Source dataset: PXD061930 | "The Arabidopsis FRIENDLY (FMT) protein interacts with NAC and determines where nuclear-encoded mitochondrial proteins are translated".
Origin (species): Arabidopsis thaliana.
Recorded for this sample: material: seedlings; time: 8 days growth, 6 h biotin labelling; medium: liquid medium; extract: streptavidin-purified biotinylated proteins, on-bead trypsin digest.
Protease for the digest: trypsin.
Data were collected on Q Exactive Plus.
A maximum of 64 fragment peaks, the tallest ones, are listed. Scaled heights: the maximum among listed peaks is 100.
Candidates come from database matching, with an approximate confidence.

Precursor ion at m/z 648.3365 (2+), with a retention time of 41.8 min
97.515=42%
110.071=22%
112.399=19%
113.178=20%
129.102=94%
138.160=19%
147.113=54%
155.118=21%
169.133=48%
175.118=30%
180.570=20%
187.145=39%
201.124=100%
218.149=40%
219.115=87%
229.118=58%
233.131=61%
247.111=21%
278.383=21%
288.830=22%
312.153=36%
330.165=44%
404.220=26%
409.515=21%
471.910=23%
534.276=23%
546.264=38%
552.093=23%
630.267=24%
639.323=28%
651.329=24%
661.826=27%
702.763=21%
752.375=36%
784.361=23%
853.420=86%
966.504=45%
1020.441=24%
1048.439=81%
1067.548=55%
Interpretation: DITLTTSDSSKK
Probability correct: 99%
Lower-ranked matches: nothing close
Modified residues: none | Elemental formula: C53H94N14O23 | Monoisotopic mass: 1294.6616 Da | Precursor mass error: -2.5 ppm | Intensity explained: 44% | Measured neutral mass: 1294.658 Da | Order not fixed by the main ion series: D1-I2, S7-K11
Fragment assignments:
m/z 147.113: y1+
m/z 651.329: y6+
m/z 752.375: y7+
m/z 853.420: y8+
m/z 966.504: y9+
m/z 1067.548: y10+
m/z 534.276: y10++
m/z 229.118: b2+
m/z 330.165: b3+
m/z 129.102: y1-H2O+
m/z 312.153: b3-H2O+
m/z 201.124: a2+
m/z 639.323: parent-H2O++